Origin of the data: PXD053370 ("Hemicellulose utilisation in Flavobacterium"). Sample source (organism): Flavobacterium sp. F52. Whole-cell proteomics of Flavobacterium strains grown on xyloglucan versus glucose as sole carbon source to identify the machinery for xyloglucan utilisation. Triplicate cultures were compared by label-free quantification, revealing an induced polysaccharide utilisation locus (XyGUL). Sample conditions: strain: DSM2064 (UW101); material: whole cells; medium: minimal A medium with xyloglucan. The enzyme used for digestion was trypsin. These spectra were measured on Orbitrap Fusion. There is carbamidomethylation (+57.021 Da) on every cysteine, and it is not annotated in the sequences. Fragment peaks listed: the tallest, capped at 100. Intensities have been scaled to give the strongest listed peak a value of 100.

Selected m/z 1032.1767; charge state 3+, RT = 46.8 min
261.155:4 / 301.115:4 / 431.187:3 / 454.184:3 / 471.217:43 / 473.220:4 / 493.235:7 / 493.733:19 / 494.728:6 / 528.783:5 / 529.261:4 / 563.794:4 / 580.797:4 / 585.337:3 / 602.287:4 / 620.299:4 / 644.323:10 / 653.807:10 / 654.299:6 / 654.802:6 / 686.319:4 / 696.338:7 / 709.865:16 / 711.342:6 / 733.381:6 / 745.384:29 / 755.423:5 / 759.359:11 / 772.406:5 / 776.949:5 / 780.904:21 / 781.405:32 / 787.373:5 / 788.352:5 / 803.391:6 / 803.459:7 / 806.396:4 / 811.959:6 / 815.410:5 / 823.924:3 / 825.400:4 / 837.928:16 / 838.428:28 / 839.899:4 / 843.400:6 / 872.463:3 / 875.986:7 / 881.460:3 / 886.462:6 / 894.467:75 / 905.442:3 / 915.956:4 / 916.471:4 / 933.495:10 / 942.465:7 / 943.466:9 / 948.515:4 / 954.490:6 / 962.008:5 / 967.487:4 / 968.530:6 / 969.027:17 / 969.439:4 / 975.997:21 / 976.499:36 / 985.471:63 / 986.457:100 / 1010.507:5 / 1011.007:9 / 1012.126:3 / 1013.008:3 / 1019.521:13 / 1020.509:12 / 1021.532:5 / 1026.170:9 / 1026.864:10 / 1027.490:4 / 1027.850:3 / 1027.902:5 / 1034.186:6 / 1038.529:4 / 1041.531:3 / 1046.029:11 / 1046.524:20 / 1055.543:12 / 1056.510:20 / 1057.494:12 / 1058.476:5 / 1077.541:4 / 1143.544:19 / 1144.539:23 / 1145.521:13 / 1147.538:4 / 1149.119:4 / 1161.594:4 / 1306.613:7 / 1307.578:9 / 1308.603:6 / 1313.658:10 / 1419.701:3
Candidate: GIDGQPQFVISYIAANLYSAPTTSNYFR at M+1 0.80 / GIDGQPQFVISYIAANLYSAPTTSN[+0.9840]YFR 0.05 / other 0.15
A deamidated peptide is hard to tell from a heavier isotope of the unmodified one.
Observed mass: 3093.508 Da (M+1 peak)
Assignments under the best match:
  686.319 y5
  787.373 y6
  985.471 y8
  493.235 y8^2
  1056.510 y9
  1143.544 y10
  1306.613 y11
  653.807 y11^2
  1419.701 y12
  976.499 y17^2
  471.217 b5
  696.338 b7
  843.400 b8
  942.465 b9
  1055.543 b10
  967.487 y17-H2O^2
  1011.007 y18-H2O^2
  825.400 b8-H2O
  1038.529 b10-NH3
  1026.170 precursor-NH3^3
  301.115 internal DGQ
  585.337 internal PQFVI
  493.733 y8^2 M+1
  943.466 b9 M+1
  1144.539 y10 M+1